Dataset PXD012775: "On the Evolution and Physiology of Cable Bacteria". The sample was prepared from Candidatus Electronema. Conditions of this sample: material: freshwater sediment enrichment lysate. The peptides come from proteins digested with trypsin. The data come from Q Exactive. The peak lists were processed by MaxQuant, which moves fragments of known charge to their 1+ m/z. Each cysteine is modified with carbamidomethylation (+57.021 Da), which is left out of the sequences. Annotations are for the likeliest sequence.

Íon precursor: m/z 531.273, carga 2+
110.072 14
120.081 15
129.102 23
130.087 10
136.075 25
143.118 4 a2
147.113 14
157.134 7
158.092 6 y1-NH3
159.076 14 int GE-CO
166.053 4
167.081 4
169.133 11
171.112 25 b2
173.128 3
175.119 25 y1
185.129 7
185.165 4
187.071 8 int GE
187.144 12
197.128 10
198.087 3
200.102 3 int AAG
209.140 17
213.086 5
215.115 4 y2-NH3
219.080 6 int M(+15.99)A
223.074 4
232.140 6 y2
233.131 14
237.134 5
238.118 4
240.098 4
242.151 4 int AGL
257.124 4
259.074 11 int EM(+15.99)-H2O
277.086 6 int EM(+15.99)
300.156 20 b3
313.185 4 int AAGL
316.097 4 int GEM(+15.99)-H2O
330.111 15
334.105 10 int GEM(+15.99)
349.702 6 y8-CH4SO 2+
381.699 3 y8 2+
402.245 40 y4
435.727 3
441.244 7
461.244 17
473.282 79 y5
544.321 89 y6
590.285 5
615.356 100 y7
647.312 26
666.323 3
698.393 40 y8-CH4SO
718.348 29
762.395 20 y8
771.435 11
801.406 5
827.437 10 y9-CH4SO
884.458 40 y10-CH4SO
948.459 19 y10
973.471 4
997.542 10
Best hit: LGEM(+15.99)AAAGLGR
Estimated probability: 99%
Elemental formula: C43H76N14O15S; Theoretical neutral mass: 1060.5335 Da; Intensity explained: 63%; Protein match: 4-hydroxy-tetrahydrodipicolinate reductase (dapB, A0A521G1W3); Position in protein: 171-181